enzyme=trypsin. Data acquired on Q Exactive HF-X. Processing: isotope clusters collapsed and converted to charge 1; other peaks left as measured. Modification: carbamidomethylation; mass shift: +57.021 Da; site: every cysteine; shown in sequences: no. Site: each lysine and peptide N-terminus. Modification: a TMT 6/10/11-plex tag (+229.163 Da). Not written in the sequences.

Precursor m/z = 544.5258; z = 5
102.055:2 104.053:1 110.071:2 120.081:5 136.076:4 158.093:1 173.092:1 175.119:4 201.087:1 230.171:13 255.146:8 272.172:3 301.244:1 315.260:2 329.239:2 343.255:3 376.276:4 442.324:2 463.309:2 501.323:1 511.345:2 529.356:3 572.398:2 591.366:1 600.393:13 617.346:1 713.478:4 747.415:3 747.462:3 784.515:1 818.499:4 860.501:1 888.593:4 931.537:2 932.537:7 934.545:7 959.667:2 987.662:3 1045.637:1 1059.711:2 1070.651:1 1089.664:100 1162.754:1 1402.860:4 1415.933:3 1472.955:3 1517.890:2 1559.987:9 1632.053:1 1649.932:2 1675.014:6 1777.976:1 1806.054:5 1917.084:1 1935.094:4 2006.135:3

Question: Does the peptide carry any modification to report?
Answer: No, there is none to report.

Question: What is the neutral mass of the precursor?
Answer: Computed: 2717.593 Da. Method: (m/z − 1.00728) × 5.

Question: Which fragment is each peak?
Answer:
m/z 600.393: b4
m/z 230.171: tag ion
m/z 1559.987: y8
m/z 1675.014: y9
m/z 1806.054: y10
m/z 1935.094: y11
m/z 376.276: y1
m/z 713.478: b5
m/z 529.356: b3
m/z 2006.135: y12
m/z 1472.955: y7
m/z 1415.933: y6
m/z 329.239: b1
m/z 572.398: a4
m/z 511.345: b3-H2O
m/z 102.055: immonium E
m/z 442.324: b2
m/z 1917.084: y11-H2O
m/z 104.053: immonium M
m/z 301.244: a1
m/z 784.515: b6

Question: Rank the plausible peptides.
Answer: {"VISALAEMDSGPNKNKK": "very strong, 99%"}

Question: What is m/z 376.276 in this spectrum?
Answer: The signal at m/z 376.276 corresponds to y1, namely the last residue (K), charge 1+.

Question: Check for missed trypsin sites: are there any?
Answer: Count: 2. Location: after K14 and K16.

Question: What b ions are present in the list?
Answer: b1, b2, b3, b4, b5 and b6.

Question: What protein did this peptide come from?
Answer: Kinesin-like protein KIF1A (KIF1A, Q12756), residues 281 to 297.